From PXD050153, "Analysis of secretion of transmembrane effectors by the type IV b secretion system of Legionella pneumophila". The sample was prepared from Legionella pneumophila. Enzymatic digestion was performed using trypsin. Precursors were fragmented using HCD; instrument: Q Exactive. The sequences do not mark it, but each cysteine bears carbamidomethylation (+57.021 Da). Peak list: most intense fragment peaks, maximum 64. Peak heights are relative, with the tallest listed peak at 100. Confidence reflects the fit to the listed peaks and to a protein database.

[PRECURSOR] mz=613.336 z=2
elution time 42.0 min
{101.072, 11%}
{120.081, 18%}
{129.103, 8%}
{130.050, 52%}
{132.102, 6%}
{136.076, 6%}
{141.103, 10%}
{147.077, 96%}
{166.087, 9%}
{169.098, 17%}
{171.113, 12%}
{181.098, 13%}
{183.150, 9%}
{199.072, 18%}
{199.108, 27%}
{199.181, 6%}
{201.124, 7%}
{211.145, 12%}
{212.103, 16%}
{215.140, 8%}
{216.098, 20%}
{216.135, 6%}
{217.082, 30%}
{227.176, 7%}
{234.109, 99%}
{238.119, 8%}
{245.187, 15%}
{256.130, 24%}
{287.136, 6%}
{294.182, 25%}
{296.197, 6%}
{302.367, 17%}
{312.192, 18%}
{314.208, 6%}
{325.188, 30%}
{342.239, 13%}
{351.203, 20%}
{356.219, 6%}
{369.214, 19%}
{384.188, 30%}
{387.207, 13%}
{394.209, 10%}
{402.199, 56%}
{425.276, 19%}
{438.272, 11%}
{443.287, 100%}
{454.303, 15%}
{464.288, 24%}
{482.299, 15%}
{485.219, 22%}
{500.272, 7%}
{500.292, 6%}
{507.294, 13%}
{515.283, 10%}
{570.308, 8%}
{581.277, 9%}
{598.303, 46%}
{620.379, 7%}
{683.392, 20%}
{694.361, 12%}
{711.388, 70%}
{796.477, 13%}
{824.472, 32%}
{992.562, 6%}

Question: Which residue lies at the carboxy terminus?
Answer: Glutamine (Q)

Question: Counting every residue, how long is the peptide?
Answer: Peptide length = 11 residues.

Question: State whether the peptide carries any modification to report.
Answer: No reportable modification.

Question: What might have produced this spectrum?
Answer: IPNLCILPASQ
Estimated probability: 99%

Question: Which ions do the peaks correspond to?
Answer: Q immonium 101.072, y1-NH3 130.050, int(PA-CO) 141.103, y1 147.077, int(PA) 169.098, a2 183.150, int(IL-CO) 199.181, b2 211.145, int(PN) 212.103, y2-H2O 216.098, y2-NH3 217.082, int(IL) 227.176, y2 234.109, int(PAS-H2O) 238.119, int(PAS) 256.130, y3-H2O 287.136, b3 325.188, int(LPAS) 369.214, y4-H2O 384.188, int(LCI) 387.207, y4 402.199, b4 438.272, int(PNLC) 485.219, int(LCIL) 500.292, y5 515.283, a5 570.308, b5-NH3 581.277, b5 598.303, a6 683.392, b6-NH3 694.361, b6 711.388, a7 796.477, b7 824.472, b9 992.562

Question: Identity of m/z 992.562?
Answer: m/z: 992.562 | Ion: b9 | Description: the first 9 residues (IPNLCILPA), charge 1+

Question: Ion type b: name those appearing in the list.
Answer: b2, b3, b4, b5, b6, b7 and b9.

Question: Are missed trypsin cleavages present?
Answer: No missed cleavages.

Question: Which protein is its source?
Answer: Septum site-determining protein MinD (minD, Q5ZUR8), residues 80 to 90.